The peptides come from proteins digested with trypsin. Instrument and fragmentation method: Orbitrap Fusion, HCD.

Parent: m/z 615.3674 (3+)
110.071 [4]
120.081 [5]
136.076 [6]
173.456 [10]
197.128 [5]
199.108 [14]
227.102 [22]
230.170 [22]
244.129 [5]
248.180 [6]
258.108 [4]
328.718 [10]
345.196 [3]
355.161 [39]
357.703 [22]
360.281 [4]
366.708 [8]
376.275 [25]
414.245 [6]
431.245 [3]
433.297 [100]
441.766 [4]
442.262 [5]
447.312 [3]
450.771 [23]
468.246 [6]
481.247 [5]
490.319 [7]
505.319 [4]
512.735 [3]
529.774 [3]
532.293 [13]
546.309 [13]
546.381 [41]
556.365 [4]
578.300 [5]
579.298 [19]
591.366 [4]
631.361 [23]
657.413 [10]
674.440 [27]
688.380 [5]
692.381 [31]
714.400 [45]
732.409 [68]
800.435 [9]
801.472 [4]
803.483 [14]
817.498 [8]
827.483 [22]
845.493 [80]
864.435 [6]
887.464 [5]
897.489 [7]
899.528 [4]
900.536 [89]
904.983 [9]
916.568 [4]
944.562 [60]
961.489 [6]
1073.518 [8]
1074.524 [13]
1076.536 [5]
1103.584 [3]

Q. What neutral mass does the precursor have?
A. Neutral mass: 1843.080 Da; formula: (m/z − 1.00728) × 3.

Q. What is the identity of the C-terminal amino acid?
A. Lysine, i.e. K.

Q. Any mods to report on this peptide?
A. Yes. Modification entry: a TMT 6/10/11-plex tag on the N-terminus and a TMT 6/10/11-plex tag on K13.

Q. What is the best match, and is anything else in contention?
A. [TMT6plex]-NSTVTLVPEQIGK[TMT6plex] (prob. 0.99)

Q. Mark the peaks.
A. {"197.128": "int VP", "199.108": "int PE-CO", "227.102": "int PE", "230.170": "tag ion", "258.108": "int EQ", "355.161": "int PEQ", "376.275": "y1+", "431.245": "b2+", "433.297": "y2+", "441.766": "y6-H2O++", "442.262": "y6-NH3++", "450.771": "y6++", "468.246": "int PEQI", "532.293": "b3+", "546.381": "y3+", "631.361": "b4+", "657.413": "y4-NH3+", "674.440": "y4+", "714.400": "b5-H2O+", "732.409": "b5+", "803.483": "y5+", "817.498": "a6+", "827.483": "b6-H2O+", "845.493": "b6+", "900.536": "y6+", "916.568": "a7+", "944.562": "b7+"}
Probably co-isolated: [TMT6plex]-SFDIPPPPM[Oxidation]DEK[TMT6plex] (3+), giving y2+ 505.319, b3+ 579.298, b4+ 692.381, y5+ 864.435, y6+ 961.489